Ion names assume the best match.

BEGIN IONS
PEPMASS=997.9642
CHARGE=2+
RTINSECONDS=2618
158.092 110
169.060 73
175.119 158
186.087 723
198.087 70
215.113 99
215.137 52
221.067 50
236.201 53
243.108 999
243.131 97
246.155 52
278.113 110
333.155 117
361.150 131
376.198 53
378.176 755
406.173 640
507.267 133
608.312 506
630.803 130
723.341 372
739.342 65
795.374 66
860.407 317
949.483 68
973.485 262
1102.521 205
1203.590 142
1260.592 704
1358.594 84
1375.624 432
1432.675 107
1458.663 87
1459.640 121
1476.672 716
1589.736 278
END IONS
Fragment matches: y1 (175.119) | y2 (246.155) | y4 (507.267) | y5 (608.312) | y6 (723.341) | y7 (860.407) | y8 (973.485) | y9 (1102.521) | y10 (1203.590) | y11 (1260.592) | y11++ (630.803) | y12 (1375.624) | y13 (1476.672) | y14 (1589.736) | y14++ (795.374) | b2 (186.087) | b3 (243.108) | b4 (406.173) | y3-NH3 (376.198) | y12-NH3 (1358.594) | y13-H2O (1458.663) | y13-NH3 (1459.640) | a2 (158.092) | a3 (215.113) | a4 (378.176) | LT internal (215.137) | GGY internal (278.113) | NFA internal (333.155)
Interpretation: [+57.0215]-AGGYLTDGTELHDTNFAR
Conf.: likely
Alternative assignments: none close

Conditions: The sample material stems from Escherichia coli. Digestion protease: trypsin. Instrument: Q Exactive, HCD.